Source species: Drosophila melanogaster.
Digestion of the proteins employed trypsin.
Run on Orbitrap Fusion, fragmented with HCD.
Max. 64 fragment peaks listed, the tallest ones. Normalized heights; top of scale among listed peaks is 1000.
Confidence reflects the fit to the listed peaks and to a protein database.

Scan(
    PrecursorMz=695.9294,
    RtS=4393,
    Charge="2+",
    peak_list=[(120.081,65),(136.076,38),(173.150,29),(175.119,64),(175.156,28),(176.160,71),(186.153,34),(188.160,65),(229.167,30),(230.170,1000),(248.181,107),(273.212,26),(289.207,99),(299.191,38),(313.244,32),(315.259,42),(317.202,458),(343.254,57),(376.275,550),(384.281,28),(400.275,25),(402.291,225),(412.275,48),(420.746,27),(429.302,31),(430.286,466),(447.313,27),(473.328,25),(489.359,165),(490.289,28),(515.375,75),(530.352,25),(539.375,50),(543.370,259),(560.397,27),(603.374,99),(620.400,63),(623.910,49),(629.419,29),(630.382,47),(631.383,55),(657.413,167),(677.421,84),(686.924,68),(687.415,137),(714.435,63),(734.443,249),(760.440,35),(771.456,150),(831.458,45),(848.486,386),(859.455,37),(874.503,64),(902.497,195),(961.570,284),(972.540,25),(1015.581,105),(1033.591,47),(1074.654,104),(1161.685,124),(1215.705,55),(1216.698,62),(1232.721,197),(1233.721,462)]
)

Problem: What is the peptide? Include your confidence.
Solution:
  [TMT6plex]-SIINGGMLK[TMT6plex] [near certain]

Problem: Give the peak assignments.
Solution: 376.275: y1, 489.359: y2, 620.400: y3, 677.421: y4, 734.443: y5, 848.486: y6, 961.570: y7, 1074.654: y8, 317.202: b1, 430.286: b2, 543.370: b3, 657.413: b4, 714.435: b5, 771.456: b6, 902.497: b7, 1015.581: b8, 603.374: y3-NH3, 831.458: y6-NH3, 412.275: b2-H2O, 289.207: a1, 402.291: a2, 515.375: a3, 629.419: a4, 874.503: a7, 686.924: precursor-H2O 2+, 687.415: precursor-NH3 2+, 230.170: cleaved tag

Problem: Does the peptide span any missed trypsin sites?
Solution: None were missed.

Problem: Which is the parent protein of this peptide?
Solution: GEO08380p1 (RPA3, Q9VYW3), residues 8 to 16.

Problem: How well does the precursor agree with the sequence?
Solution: The error is +1.6 ppm relative to the theoretical m/z of 695.9283.